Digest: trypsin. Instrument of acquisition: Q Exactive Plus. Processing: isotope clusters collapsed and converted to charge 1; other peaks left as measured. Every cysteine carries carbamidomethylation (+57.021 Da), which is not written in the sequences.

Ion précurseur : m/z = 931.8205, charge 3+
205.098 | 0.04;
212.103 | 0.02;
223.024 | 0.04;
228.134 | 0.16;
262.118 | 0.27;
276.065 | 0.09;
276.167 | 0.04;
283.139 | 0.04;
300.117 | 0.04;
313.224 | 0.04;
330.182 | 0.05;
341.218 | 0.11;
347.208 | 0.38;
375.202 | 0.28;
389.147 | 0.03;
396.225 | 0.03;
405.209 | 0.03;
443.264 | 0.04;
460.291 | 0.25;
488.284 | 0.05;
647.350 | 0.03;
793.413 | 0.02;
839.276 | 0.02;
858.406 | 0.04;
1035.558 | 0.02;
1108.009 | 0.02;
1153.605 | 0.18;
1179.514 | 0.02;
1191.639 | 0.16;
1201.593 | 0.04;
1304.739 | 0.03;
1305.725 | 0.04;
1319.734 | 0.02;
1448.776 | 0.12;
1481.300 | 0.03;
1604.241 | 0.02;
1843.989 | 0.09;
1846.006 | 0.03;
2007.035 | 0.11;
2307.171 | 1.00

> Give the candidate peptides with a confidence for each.
FGGLLPSDYPNAIEKGVEIFQIETR (99%)

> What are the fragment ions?
y2 276.167, y3 405.209, y6 793.413, y8 1035.558, y10 1191.639, y11 1319.734, y12 1448.776, y16 1843.989, y17 2007.035, b2 205.098, b3 262.118, b4 375.202, b5 488.284, a4 347.208, a5 460.291, int(GGL) 228.134, int(PNA) 283.139, int(PSD) 300.117, int(GGLL) 341.218, int(PNAI) 396.225